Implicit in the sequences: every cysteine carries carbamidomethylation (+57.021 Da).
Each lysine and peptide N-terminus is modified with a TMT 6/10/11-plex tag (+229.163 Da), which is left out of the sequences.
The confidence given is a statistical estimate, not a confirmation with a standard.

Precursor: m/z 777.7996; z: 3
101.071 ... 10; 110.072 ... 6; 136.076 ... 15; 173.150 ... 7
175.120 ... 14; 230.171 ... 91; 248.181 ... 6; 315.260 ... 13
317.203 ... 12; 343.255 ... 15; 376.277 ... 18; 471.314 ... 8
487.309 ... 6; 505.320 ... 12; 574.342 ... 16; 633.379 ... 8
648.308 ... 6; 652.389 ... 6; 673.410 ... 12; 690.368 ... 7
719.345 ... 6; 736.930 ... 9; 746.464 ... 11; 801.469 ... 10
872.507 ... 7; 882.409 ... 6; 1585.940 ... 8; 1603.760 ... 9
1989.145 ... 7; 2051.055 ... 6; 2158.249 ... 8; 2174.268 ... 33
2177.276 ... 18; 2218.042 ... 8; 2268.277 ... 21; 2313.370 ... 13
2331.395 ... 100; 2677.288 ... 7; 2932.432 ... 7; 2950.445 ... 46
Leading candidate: IQQTEATNKILQEK
Certainty: very strong, 99%
Modifications: only the fixed ones
Theoretical neutral mass: 2330.3778 Da
Mass error: -0.4 ppm
Share of listed intensity explained: 50%
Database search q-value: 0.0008
Protein match: Myomegalin (PDE4DIP, Q5VU43)
Taxon: Homo sapiens
Observed mass: 2330.377 Da
Matched peaks: 101.071 is imm(Q) | 230.171 is intact tag | 315.260 is a1 | 343.255 is b1 | 376.277 is y1 | 471.314 is b2 | 487.309 is y2-H2O | 505.320 is y2 | 633.379 is y3 | 736.930 is b9 2+ | 746.464 is y4 | 1585.940 is b10 | 1989.145 is y13 | 2331.395 is precursor

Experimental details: Source organism: Homo sapiens. Sample details: strain: iPSC line with NKX2-1 GFP and SFTPC tdTomato reporters; material: iPSC-derived alveolar epithelial type 2 cells; genotype: doxycycline-inducible KRAS G12D in AAVS1; extract: whole proteome; tmt mix: doxycycline vs vehicle. The digest was prepared with trypsin. The mass spectrometer used for acquisition was Q Exactive HF-X. These are deconvoluted peaks, so an ion of higher charge, the precursor included, can appear at its 1+ m/z.